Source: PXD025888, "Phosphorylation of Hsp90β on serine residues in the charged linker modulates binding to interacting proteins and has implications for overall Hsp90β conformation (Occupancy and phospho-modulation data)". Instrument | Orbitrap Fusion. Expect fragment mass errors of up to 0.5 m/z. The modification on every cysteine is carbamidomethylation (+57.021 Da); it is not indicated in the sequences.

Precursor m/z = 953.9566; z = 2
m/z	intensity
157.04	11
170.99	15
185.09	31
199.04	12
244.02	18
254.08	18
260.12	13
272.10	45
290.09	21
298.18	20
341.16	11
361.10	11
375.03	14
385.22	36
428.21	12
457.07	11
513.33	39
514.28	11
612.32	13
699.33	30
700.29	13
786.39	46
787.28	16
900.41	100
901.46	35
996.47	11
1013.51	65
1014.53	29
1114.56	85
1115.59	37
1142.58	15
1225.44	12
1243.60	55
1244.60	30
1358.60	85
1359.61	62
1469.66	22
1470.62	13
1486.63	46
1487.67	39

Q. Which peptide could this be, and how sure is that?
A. TSTMQDETLNSSVQSIR(+10.01)
Chance of being right: 99%

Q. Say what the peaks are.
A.
  170.99 b2-H2O+
  185.09 y1+
  272.10 b3-H2O+
  290.09 b3+
  298.18 y2+
  385.22 y3+
  513.33 y4+
  514.28 y4+ iso1
  612.32 y5+
  699.33 y6+
  700.29 y6+ iso1
  786.39 y7+
  787.28 y7+ iso1
  900.41 y8+
  901.46 y8+ iso1
  996.47 y9-NH3+
  1013.51 y9+
  1014.53 y9+ iso1
  1114.56 y10+
  1115.59 y10+ iso1
  1243.60 y11+
  1244.60 y11+ iso1
  1358.60 y12+
  1359.61 y12+ iso1
  1469.66 y13-NH3+
  1470.62 y13-NH3+ iso1
  1486.63 y13+
  1487.67 y13+ iso1